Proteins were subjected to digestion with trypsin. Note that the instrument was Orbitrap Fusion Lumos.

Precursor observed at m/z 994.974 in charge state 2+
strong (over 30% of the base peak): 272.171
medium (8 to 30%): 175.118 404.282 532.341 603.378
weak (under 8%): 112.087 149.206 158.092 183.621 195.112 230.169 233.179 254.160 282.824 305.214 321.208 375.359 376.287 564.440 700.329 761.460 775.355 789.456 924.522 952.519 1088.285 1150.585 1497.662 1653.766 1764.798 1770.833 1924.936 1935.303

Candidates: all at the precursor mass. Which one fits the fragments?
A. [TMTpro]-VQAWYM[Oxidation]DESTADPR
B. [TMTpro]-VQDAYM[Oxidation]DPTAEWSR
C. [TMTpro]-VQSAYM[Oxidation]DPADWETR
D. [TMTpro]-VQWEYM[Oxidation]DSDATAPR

Final answer: A, [TMTpro]-VQAWYM[Oxidation]DESTADPR. A count of matched b and y ions gives 8 for A, 3 for B, 3 for C and 4 for D.

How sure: near certain, 99%
Peak identities: 112.087: immonium R-NH3; 158.092: y1-NH3; 175.118: y1; 254.160: y2-H2O; 272.171: y2; 305.214: intact tag; 376.287: a1; 404.282: b1; 532.341: b2; 603.378: b3; 761.460: a4; 775.355: y7; 789.456: b4; 924.522: a5; 952.519: b5; 1150.585: b7-CH4SO; 1653.766: b12-CH4SO